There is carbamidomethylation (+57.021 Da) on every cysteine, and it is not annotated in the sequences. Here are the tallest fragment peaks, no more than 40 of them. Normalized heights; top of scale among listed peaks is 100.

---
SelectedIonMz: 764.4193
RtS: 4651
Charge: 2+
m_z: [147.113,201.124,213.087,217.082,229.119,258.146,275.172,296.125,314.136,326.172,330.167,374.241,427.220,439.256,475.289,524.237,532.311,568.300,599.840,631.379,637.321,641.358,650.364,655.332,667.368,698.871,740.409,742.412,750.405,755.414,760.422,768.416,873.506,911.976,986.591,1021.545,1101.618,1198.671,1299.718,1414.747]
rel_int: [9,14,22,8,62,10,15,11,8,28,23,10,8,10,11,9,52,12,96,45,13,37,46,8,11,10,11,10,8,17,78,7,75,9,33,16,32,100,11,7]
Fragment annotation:
147.113 → y1 +K
275.172 → y2 +Q
374.241 → y3 +V
475.289 → y4 +T
532.311 → y5 +G
631.379 → y6 +V
760.422 → y7 +E
873.506 → y8 +L
986.591 → y9 +L
1101.618 → y10 +D
1198.671 → y11 +P
599.840 → y11^2+
1299.718 → y12 +T
650.364 → y12^2+
1414.747 → y13 +D
229.119 → b2 +LD
330.167 → b3 +T
427.220 → b4 +P
655.332 → b6 +DL
768.416 → b7 +L
258.146 → y2-NH3
742.412 → y7-H2O
641.358 → y12-H2O^2+
698.871 → y13-H2O^2+
524.237 → b5-H2O
637.321 → b6-H2O
750.405 → b7-H2O
201.124 → a2
755.414 → precursor-H2O^2+
213.087 → PD internal
217.082 → DT internal
296.125 → DTP-H2O internal
314.136 → DTP internal
326.172 → PDL internal
439.256 → PDLL internal
568.300 → PDLLE internal
667.368 → PDLLEV internal
Proposed sequence: LDTPDLLEVGTVQK, probability 99%
PTMs: none
Chemical formula: C67H114N16O24
Mass error: +3.2 ppm
Cleavages seen: 13 of 13
From protein: Intercellular adhesion molecule 1 (ICAM1, Q9ERF7)
Location: 223-236
Observed mass: 1526.824 Da
Residues whose order the peaks leave open: none

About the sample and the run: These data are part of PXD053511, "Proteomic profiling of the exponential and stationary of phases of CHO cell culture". Sampled organism(s): Cricetulus griseus. Sample details: strain: CHO-K1GS (non-antibody producing); material: cell pellet; medium: CD FortiCHO with 4 mM L-glutamine; treatment: cycloheximide before harvest; dose: 100 µg/ml for 5 min; time: 96 h (exponential phase). Digestion was done with trypsin. For these measurements the instrument was Orbitrap Eclipse and fragmentation was done by HCD.